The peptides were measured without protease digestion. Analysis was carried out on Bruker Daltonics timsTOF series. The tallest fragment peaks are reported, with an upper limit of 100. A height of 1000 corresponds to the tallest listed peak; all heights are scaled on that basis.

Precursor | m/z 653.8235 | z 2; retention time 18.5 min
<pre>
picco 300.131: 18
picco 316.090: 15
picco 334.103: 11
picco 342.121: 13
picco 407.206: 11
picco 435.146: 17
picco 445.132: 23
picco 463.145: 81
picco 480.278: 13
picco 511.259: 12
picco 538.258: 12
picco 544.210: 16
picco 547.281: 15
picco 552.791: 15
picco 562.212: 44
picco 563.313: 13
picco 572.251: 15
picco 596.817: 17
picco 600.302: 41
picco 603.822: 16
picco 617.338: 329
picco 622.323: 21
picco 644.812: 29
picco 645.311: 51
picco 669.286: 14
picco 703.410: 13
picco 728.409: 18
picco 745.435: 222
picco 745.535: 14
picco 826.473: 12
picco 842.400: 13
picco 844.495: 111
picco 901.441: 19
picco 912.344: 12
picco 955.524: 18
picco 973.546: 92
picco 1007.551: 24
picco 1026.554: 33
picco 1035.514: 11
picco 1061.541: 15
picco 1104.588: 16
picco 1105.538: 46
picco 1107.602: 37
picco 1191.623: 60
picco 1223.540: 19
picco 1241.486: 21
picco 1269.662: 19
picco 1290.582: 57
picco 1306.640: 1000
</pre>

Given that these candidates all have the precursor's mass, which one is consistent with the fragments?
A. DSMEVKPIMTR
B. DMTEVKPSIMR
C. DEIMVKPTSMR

A (DSMEVKPIMTR). b and y ions that find a matching peak: 11 for A, 2 for B and 2 for C.

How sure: 0.99
Fragment ions:
b3-H2O 316.090
b3 334.103
y3 407.206
a4 435.146
b4-H2O 445.132
b4 463.145
b5-H2O 544.210
y9 2+ 552.791
b5 562.212
y5-NH3 600.302
y5 617.338
precursor-H2O 2+ 644.812
precursor-NH3 2+ 645.311
y6-NH3 728.409
y6 745.435
y7-H2O 826.473
y7 844.495
y8-H2O 955.524
y8 973.546
y9 1104.588
y10 1191.623
precursor 1306.640